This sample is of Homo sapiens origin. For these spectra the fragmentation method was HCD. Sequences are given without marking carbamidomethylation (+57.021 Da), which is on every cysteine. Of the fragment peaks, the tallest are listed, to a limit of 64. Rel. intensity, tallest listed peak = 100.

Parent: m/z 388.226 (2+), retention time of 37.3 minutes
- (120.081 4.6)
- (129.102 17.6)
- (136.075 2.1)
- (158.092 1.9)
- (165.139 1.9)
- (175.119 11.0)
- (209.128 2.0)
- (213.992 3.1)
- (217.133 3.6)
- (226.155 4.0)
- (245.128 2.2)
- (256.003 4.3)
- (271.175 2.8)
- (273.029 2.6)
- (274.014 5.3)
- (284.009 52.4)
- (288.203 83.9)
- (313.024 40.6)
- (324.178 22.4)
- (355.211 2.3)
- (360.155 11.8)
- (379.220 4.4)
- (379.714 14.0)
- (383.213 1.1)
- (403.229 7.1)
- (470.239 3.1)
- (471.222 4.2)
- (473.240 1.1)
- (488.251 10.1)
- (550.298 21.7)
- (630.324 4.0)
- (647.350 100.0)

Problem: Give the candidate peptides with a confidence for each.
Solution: KPFDLR
Assignment confidence: 99%

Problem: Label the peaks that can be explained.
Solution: 647.350: y5 | 288.203: y2 | 324.178: y5 2+ | 550.298: y4 | 379.714: parent-NH3 2+ | 360.155: internal PFD | 175.119: y1 | 488.251: b4 | 403.229: y3 | 120.081: Imm-F | 379.220: parent-H2O 2+ | 471.222: b4-NH3 | 630.324: y5-NH3 | 226.155: b2 | 217.133: internal PF-CO | 470.239: b4-H2O | 271.175: y2-NH3 | 355.211: b3-H2O | 245.128: internal PF | 209.128: b2-NH3 | 158.092: y1-NH3 | 473.240: internal PFDL

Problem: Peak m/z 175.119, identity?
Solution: mz=175.119; ion=y1; description=the last residue (R), charge 1+

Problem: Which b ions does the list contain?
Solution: b2 and b4.

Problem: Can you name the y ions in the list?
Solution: y1, y2, y3, y4 and y5.

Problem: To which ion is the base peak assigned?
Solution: The peak at m/z 647.350 is the ion y5, which here means the last 5 residues (PFDLR), charge 1+.